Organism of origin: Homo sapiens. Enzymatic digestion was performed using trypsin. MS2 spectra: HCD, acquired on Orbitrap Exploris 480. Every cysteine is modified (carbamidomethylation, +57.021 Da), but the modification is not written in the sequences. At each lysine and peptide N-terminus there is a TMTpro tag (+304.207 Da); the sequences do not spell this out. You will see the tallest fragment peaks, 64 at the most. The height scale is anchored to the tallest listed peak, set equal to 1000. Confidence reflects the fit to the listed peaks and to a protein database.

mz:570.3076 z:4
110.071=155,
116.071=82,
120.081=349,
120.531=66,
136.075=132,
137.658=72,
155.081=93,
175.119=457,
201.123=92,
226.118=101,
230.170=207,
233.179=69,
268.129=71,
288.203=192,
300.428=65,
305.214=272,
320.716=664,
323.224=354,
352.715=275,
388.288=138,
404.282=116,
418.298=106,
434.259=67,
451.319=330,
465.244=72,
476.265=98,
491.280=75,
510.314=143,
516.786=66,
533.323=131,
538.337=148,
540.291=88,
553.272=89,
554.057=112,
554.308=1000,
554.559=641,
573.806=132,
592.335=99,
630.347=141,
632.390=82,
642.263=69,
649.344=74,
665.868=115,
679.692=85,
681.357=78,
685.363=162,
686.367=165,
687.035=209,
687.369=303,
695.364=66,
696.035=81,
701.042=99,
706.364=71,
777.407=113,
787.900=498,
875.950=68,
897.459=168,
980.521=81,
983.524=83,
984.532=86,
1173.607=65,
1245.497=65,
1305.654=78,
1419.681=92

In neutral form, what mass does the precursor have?
2277.201 Da, where the mass equals 4 times (m/z − 1.00728).

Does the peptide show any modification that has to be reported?
Affirmative: oxidation on M13.

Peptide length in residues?
16 residues long.

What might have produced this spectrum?
VEVERDNLAEDIM(+15.99)RLR
Estimated probability: 99%
Lower-ranked matches: none close

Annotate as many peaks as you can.
y1 (175.119), y2 (288.203), tag ion (305.214), y5-CH4SO++ (320.716), y5++ (352.715), b1 (404.282), b6++ (516.786), b2 (533.323), precursor-CH4SO++++ (554.308), precursor-CH4SO++++ M+1 (554.559), b7++ (573.806), b8++ (630.347), b3 (632.390), b9++ (665.868), b11++ (787.900)

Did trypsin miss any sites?
missed=2; after R5 and R14.

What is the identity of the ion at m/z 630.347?
For m/z 630.347, the assignment is b8++: the first 8 residues (VEVERDNL), charge 2+.

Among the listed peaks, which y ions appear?
y1, y2 and y5.

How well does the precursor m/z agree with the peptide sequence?
We calculate m/z 570.3091, so the error is -2.6 ppm.